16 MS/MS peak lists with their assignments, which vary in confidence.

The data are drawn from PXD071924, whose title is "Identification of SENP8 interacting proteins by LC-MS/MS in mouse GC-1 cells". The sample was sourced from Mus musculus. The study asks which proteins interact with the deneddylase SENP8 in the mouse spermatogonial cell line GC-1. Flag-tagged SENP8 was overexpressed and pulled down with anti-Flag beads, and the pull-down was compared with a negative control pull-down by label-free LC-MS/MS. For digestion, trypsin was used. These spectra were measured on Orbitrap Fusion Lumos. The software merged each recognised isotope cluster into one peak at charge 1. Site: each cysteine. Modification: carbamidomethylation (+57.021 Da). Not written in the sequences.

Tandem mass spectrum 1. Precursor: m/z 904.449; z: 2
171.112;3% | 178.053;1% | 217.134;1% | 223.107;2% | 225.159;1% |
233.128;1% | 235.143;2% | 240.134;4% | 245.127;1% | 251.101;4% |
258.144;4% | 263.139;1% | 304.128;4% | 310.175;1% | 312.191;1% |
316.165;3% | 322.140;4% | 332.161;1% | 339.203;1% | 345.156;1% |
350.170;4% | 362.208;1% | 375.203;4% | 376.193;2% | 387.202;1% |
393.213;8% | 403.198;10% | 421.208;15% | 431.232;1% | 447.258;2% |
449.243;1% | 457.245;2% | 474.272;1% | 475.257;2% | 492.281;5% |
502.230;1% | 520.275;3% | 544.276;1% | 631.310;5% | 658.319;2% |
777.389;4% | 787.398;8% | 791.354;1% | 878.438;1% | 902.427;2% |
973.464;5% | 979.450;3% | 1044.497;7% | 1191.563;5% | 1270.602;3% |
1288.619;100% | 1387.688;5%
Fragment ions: y3 +PAY (350.170); y14 (1387.688); b2 +SY (251.101); b3 +A (322.140); b4 +V (421.208); b5 +V (520.275); b13 (1288.619); y3-H2O (332.161); b3-H2O (304.128); b4-H2O (403.198); b13-H2O (1270.602); a2 (223.107); a4 (393.213); a5 (492.281); int AV (171.112); int IGPA (339.203)
Sequence: SYAVVGVPPDVM[Oxidation]GIGPAY (prob. 35%)
Precursor neutral mass: 1806.883 Da

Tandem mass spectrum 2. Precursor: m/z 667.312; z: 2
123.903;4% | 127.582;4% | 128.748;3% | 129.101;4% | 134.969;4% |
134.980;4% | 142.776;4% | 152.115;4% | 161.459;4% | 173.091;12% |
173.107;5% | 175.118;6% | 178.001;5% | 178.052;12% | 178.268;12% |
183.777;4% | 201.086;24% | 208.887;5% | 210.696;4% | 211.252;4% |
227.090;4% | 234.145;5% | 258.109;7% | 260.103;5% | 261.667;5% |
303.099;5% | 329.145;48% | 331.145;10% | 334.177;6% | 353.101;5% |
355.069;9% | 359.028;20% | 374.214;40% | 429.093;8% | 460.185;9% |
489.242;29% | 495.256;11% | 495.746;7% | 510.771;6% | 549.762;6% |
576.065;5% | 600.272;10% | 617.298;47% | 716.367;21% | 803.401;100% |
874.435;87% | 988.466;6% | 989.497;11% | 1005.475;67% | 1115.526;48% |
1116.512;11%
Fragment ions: y1 +R (175.118); y3 +AQ (374.214); y4 +N[Deamidated] (489.242); y5 +Q (617.298); y6 +V (716.367); y7 +S (803.401); y8 +A (874.435); y9 +M (1005.475); b2 +AE (201.086); b3 +Q (329.145); b4 +M (460.185); y5-NH3 (600.272); y10-H2O (1115.526); y10-NH3 (1116.512); a2 (173.091); int EQ (258.109); int QM (260.103); int QMA (331.145)
Sequence: AEQMASVQN[Deamidated]AQR (prob. 98%)
Source protein: Tight junction protein 2 (Tjp2, Q9Z0U1); Residues: 645-656; Precursor neutral mass: 1332.609 Da

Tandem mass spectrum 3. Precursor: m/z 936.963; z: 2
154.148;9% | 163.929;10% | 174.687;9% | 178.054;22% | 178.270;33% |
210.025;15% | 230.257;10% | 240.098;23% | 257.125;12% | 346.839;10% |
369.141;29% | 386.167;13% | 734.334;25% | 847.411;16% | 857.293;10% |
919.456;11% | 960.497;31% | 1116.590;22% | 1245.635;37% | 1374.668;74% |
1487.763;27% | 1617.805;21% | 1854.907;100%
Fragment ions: y6 (734.334); y7 +I (847.411); y8 +L (960.497); y9 +K[Formyl] (1116.590); y10 +E (1245.635); y11 +E (1374.668); y12 +I (1487.763); b2 +QQ (257.125); b3 +E (386.167); b2-NH3 (240.098); b3-NH3 (369.141)
Sequence: QQEIEEK[Formyl]LIEEETAR (prob. 90%)
Source protein: Arginine and glutamate-rich protein 1 (Arglu1, Q3UL36); Residues: 116-130; Precursor neutral mass: 1871.911 Da

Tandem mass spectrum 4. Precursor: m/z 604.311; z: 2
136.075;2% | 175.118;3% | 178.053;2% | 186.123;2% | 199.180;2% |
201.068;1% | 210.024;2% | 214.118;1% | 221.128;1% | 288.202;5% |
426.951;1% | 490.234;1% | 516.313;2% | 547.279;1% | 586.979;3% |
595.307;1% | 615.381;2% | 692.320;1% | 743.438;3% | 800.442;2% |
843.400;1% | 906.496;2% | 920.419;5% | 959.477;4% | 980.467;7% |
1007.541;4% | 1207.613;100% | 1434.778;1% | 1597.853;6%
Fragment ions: y1 +R (175.118); y2 +L (288.202); y4 +VE (516.313); y5 +V (615.381); y6 +Q (743.438); y7 +Y (906.496); b8 (920.419); b2-H2O (201.068); parent-H2O++ (595.307); parent (1207.613); imm Y (136.075)
Sequence: M[Oxidation]AT[Dehydrated]YQVVELR (prob. 30%)
Precursor neutral mass: 1206.607 Da

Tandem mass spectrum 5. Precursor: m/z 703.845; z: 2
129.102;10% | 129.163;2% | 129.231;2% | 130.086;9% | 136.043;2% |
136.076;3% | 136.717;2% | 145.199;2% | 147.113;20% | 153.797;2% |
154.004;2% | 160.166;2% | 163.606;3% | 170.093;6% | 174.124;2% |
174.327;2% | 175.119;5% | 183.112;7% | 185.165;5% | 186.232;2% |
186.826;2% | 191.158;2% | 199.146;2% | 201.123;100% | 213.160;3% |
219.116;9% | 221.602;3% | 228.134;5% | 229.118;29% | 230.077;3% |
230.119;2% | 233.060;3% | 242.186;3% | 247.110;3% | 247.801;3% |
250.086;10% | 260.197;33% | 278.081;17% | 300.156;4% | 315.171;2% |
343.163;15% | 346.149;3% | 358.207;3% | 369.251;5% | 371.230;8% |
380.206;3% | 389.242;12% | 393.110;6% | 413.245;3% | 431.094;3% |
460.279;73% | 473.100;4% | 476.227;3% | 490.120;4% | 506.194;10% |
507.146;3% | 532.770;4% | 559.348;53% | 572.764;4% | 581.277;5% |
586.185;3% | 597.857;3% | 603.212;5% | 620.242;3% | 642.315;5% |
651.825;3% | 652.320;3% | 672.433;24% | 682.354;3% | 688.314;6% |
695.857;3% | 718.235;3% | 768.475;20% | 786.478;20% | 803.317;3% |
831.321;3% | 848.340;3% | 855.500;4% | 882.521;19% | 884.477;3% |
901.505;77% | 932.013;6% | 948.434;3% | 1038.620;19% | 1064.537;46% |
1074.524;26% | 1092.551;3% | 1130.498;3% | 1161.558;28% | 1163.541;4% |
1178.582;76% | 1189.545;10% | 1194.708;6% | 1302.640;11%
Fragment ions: y1 +K (147.113); y2 +L (260.197); y3 +E (389.242); y5 +LG (559.348); y8 +ENV (901.505); y9 +M[Dioxidation] (1064.537); y9++ (532.770); y10 +N (1178.582); b2 +VE (229.118); b3 +N (343.163); b4 +M[Dioxidation] (506.194); b7 +ENV (848.340); y1-H2O (129.102); y1-NH3 (130.086); y2-H2O (242.186); y3-H2O (371.230); y8-NH3 (884.477); y10-NH3 (1161.558); y10-NH3++ (581.277); b7-NH3 (831.321); a2 (201.123); a3 (315.171); int VL-CO (185.165); int VL (213.160); int NM[Dioxidation]-CO (250.086); int NM[Dioxidation] (278.081); int LGE (300.156)
Sequence: VENM[Dioxidation]ENVLGELK (prob. 75%)
Precursor neutral mass: 1405.675 Da

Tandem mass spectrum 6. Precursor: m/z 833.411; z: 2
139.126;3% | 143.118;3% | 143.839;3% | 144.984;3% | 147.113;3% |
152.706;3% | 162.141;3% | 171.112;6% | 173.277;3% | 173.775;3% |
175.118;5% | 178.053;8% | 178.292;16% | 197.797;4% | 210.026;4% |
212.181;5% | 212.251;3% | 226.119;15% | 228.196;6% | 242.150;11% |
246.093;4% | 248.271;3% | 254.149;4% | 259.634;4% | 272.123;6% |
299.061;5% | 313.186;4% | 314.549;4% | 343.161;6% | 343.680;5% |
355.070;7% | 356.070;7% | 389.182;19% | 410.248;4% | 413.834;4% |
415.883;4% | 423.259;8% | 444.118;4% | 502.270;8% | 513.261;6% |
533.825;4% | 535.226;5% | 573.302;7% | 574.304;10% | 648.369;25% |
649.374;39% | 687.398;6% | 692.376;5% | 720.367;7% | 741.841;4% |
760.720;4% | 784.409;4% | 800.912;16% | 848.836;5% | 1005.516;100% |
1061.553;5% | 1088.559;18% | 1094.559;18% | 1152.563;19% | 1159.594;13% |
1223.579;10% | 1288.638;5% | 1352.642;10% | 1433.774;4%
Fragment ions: y1 +R (175.118); y4 +ECA (535.226); y8 (1005.516); y9 +M[Oxidation] (1152.563); y10 +A (1223.579); y11 +E (1352.642); b2 +VA (171.112); b3 +A (242.150); b4 +A (313.186); b6 +EA (513.261); y9-CH4SO (1088.559); y10-CH4SO (1159.594); y11-CH4SO (1288.638); a2 (143.118); parent-CH4SO++ (800.912); int AAE (272.123); int AAAE (343.161)
Sequence: VAAAEAM[Oxidation]PFLLECAR as its M+1 isotope (prob. 99%)
Source protein: Ran-binding protein 6 (Ranbp6, Q8BIV3); Residues: 729-743; Precursor neutral mass: 1664.807 Da (M+1 peak)

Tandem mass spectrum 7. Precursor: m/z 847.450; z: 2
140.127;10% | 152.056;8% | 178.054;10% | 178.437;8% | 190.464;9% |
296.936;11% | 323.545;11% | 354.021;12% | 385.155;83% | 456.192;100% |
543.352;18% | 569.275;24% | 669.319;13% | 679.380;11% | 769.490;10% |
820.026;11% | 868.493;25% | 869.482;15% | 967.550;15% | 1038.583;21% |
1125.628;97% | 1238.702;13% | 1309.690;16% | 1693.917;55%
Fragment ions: y5 (543.352); y8 +STH (868.493); y9 +V (967.550); y10 +A (1038.583); y11 +S (1125.628); y12 +L (1238.702); b3 +CLQ[Ammonia-loss] (385.155); b4 +A (456.192); b5 +L (569.275)
Sequence: CLQ[Ammonia-loss]ALSAVSTHPSIVK (prob. 40%)
Precursor neutral mass: 1692.885 Da

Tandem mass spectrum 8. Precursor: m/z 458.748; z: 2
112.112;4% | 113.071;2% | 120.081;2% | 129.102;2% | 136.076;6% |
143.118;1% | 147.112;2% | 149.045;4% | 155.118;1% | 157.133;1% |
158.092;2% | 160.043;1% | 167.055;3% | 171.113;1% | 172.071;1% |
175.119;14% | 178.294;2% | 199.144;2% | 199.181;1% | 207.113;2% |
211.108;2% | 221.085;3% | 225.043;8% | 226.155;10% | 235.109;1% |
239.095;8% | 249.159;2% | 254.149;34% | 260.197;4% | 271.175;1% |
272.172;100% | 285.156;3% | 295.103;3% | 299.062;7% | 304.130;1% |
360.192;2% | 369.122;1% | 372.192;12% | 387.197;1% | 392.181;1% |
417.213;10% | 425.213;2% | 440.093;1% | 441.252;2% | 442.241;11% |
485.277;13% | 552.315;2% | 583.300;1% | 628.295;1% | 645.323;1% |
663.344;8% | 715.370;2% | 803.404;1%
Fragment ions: y1 +R (175.119); y2 +P (272.172); y3 +D (387.197); y5 +YL (663.344); b2 +[Delta:H(2)C(2)]-LN (254.149); b3 +Y (417.213); b5 +LD (645.323); y1-NH3 (158.092); b5-NH3 (628.295); a1 (112.112); a2 (226.155); int YLD (392.181); imm Y (136.076)
Sequence: [Delta:H(2)C(2)]-LNYLDPR (prob. 75%)
Precursor neutral mass: 915.481 Da

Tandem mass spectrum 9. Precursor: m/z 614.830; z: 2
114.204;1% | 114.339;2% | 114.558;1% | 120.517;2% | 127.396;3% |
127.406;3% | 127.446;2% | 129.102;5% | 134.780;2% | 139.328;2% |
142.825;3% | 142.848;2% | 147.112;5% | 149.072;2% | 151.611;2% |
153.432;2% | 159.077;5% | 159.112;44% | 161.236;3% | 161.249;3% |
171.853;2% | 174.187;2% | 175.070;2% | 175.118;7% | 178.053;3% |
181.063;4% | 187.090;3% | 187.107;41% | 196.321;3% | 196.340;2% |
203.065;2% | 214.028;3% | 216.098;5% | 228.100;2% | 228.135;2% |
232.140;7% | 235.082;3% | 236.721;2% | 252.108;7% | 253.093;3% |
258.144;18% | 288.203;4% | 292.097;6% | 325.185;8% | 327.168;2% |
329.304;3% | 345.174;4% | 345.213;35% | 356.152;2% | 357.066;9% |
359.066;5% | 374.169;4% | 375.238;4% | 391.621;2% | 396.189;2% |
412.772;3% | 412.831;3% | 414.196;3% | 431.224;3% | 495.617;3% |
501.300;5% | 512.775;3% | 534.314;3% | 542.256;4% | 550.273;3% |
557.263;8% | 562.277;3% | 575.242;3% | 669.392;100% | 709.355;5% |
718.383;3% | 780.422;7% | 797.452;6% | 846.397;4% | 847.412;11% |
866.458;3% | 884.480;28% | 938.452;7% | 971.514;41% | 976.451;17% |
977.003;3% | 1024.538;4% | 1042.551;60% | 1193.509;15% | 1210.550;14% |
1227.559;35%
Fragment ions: y1 +K (147.112); y3 +PT (345.213); y4 +K[Formyl] (501.300); y6 +PA (669.392); y7 +Q (797.452); y8 +S (884.480); y9 +S (971.514); y10 +A (1042.551); b2 +SV (187.107); b3 +A (258.144); b4 +S (345.174); y1-H2O (129.102); y7-NH3 (780.422); y10-H2O (1024.538); y10-H2O++ (512.775); b4-H2O (327.168); b5-H2O (414.196); b6-H2O (542.256); a2 (159.112); int AS (159.077); int SS (175.070); int SQ (216.098); int AK[Formyl] (228.135); int PAK[Formyl] (325.185); int ASSQ (374.169)
Sequence: SVASSQPAK[Formyl]PTK (prob. 90%)
Source protein: Tight junction protein 1 (Tjp1, P39447); Residues: 175-186; Precursor neutral mass: 1227.645 Da

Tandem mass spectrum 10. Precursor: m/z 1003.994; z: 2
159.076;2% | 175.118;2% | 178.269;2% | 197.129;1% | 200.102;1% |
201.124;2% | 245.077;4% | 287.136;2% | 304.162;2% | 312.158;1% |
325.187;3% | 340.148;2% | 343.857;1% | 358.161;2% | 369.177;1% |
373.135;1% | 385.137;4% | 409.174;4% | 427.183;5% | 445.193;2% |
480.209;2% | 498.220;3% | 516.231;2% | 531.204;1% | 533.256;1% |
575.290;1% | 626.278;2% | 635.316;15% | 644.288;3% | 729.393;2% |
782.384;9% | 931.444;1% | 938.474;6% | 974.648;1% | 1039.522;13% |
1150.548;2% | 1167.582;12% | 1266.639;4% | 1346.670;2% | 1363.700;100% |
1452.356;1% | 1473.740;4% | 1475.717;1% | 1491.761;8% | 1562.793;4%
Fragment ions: y1 +R (175.118); y2 +E (304.162); y5 +PAY (635.316); y6 +F (782.384); y7 +K[Formyl] (938.474); y8 +T (1039.522); y9 +Q (1167.582); y10 +V (1266.639); y11 +P (1363.700); y12 +Q (1491.761); y13 +A (1562.793); b2 +ED (245.077); b3 +L (358.161); b4 +S (445.193); b5 +A (516.231); b6 +Q (644.288); y2-NH3 (287.136); y9-NH3 (1150.548); y9-H2O++ (575.290); y11-NH3 (1346.670); y12-H2O (1473.740); b3-H2O (340.148); b4-H2O (427.183); b5-H2O (498.220); b6-H2O (626.278); int SA (159.076); int PV (197.129); int AQ (200.102); int LS (201.124); int QPV (325.187); int PVQTK[Formyl]F (729.393)
Sequence: EDLSAQPVQTK[Formyl]FPAYER (prob. 90%)
Source protein: Tight junction protein 1 (Tjp1, P39447); Residues: 619-635; Precursor neutral mass: 2005.973 Da

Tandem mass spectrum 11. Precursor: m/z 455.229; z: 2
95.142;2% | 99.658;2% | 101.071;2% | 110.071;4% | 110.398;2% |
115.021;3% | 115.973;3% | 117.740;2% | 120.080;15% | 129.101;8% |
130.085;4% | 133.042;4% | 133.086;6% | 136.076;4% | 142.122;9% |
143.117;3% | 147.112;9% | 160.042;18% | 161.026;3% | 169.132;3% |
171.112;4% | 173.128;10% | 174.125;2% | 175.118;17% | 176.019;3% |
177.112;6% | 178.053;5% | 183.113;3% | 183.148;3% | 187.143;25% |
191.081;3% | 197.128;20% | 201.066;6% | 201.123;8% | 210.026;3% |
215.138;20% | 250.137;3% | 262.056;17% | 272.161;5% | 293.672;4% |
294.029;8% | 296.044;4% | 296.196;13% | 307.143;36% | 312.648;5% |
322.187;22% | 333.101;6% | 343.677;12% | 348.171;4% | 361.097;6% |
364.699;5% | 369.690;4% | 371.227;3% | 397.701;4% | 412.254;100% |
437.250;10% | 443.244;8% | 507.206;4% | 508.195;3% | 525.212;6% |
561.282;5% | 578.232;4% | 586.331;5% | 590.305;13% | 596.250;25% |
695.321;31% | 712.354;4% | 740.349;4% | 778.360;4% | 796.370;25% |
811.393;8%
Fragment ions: y1 +K (147.112); y2 +C (307.143); y3 +W[Dioxidation] (525.212); y4 +A (596.250); y5 +V (695.321); y6 +T (796.370); b2 +IT (215.138); y1-H2O (129.101); y1-NH3 (130.085); y3-NH3 (508.195); y6-H2O (778.360); b2-H2O (197.128); b3-H2O (296.196); a2 (187.143); int TVA (272.161); imm C(cam) (133.042)
Sequence: ITVAW[Dioxidation]CK (prob. 90%)
Precursor neutral mass: 908.443 Da

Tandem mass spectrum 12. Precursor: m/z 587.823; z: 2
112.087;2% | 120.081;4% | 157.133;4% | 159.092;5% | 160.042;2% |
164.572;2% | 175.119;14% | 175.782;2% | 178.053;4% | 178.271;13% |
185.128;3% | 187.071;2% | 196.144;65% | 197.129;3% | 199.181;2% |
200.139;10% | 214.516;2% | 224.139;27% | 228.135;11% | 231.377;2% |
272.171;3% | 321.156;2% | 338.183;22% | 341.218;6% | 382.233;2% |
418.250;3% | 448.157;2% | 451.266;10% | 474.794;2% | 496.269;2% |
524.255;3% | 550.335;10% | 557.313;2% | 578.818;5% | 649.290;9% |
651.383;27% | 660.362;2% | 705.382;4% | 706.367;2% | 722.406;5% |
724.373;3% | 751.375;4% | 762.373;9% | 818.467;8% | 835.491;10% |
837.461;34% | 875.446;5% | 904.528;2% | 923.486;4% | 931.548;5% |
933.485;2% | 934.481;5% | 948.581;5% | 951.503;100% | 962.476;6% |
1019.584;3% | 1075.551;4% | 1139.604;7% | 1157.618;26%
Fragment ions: no assignments
Sequence: no reliable match
Precursor neutral mass: 1173.631 Da

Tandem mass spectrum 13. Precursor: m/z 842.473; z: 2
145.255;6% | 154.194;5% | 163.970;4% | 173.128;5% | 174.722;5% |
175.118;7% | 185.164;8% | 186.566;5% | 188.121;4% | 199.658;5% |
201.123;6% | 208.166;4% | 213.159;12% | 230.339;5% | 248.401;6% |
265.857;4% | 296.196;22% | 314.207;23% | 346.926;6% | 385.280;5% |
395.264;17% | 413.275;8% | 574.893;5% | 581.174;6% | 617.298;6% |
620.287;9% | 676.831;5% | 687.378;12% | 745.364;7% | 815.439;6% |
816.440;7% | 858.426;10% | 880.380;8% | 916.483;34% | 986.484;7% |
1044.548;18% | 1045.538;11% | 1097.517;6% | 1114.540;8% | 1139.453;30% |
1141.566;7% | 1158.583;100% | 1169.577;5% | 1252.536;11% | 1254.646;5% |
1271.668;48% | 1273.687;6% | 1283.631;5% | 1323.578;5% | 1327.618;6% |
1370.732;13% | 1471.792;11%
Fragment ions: y1 +R (175.118); y5 (687.378); y6 +Q (815.439); y7 +T (916.483); y8 +Q (1044.548); y9 +N (1158.583); y10 +I (1271.668); y11 +V (1370.732); y12 +T (1471.792); b2 +VL (213.159); b3 +T (314.207); b4 +V (413.275); y9-NH3 (1141.566); y10-NH3 (1254.646); b3-H2O (296.196); b4-H2O (395.264); a2 (185.164); a4 (385.280); int TV-CO (173.128); int TV (201.123)
Sequence: VLTVINQTQK[Formyl]ENLR (prob. 90%)
Source protein: Large ribosomal subunit protein uL29 (Rpl35, Q6ZWV7); Residues: 57-70; Precursor neutral mass: 1682.931 Da

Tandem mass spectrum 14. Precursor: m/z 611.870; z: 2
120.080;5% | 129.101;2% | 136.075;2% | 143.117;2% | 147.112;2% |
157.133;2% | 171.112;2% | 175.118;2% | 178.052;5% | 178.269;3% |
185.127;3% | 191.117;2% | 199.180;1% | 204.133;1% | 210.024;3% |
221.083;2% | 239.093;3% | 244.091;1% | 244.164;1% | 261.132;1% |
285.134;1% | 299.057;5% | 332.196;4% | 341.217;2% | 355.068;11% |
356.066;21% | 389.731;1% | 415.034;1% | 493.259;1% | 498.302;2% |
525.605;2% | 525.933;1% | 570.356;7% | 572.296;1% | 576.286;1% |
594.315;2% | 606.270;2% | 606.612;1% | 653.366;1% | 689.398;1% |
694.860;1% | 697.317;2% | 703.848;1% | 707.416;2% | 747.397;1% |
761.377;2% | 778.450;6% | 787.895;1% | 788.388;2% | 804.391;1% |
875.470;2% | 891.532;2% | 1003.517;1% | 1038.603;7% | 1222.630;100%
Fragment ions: y1 +K (147.112); y2 +G (204.133); y5 +PK[Formyl]L (570.356); y6 +H (707.416); y7 +A (778.450); y7++ (389.731); y8 +I (891.532); y9 +F (1038.603); b2 +LA (185.127); b3 +F (332.196); b6 +IAH (653.366); y1-H2O (129.101); b5-H2O (498.302); a2 (157.133); imm F (120.080)
Sequence: LAFIAHPK[Formyl]LGK (prob. 85%)
Precursor neutral mass: 1221.725 Da

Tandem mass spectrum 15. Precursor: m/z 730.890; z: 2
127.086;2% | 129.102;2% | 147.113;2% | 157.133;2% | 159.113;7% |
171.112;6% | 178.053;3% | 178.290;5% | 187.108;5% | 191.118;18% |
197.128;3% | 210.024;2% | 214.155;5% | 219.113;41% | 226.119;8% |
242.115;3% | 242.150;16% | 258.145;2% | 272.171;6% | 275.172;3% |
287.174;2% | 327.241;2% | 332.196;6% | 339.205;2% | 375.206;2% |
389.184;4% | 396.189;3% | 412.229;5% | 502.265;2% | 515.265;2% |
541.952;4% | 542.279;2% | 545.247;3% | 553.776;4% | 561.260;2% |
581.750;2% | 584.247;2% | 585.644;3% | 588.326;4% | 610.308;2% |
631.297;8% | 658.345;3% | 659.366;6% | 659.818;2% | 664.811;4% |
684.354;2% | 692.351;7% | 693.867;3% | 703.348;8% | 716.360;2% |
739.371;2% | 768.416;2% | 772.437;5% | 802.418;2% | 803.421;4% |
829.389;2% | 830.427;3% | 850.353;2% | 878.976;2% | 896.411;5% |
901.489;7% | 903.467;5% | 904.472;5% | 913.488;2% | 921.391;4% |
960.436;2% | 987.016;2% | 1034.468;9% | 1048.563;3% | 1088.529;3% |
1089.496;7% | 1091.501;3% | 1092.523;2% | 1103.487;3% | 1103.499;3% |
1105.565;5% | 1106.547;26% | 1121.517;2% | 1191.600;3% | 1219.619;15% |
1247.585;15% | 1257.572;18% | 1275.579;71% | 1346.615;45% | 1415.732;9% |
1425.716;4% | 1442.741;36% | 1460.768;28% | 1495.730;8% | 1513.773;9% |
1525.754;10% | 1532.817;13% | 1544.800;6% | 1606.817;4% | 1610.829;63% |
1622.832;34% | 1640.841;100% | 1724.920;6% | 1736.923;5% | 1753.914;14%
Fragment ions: y1 +K (147.113); y3 +PM (375.206); y5 +GR (588.326); y6 +A (659.366); y7 +L (772.437); y8 +E (901.489); y9 +F (1048.563); y10 +G (1105.565); y11 +N (1219.619); y11++ (610.308); b2 +QL (242.150); b7 (802.418); y1-H2O (129.102); y12-NH3++ (658.345); b4-NH3 (396.189); b5-H2O (542.279); a2 (214.155); parent (1460.768)
Sequence: QLNGFELAGRPMK (prob. 85%)
Source protein: RNA-binding protein 39 (Rbm39, Q8VH51); Residues: 310-322; Precursor neutral mass: 1459.765 Da; Cleavage: one end was not made by the enzyme

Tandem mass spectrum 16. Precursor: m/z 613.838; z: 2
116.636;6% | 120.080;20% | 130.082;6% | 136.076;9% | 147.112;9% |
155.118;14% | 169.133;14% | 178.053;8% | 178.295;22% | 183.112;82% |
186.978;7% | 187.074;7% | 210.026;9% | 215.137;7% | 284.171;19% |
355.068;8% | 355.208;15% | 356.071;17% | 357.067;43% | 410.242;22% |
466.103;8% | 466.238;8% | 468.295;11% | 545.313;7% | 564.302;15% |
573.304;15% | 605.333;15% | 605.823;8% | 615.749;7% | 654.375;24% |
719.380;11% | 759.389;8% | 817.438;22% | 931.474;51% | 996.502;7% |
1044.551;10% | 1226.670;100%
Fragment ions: y1 +K (147.112); y2 +H (284.171); y3 +A (355.208); y4 +L (468.295); y5 +W (654.375); y6 +Y (817.438); y7 +N (931.474); y7++ (466.238); y8 +I (1044.551); b2 +[Delta:H(2)C(2)]-VG (183.112); b4 +IN (410.242); b5 +Y (573.304); b6 +W (759.389); a2 (155.118); parent-NH3++ (605.333); parent (1226.670); imm Y (136.076)
Sequence: [Delta:H(2)C(2)]-VGINYWLAHK (prob. 80%)
Precursor neutral mass: 1225.661 Da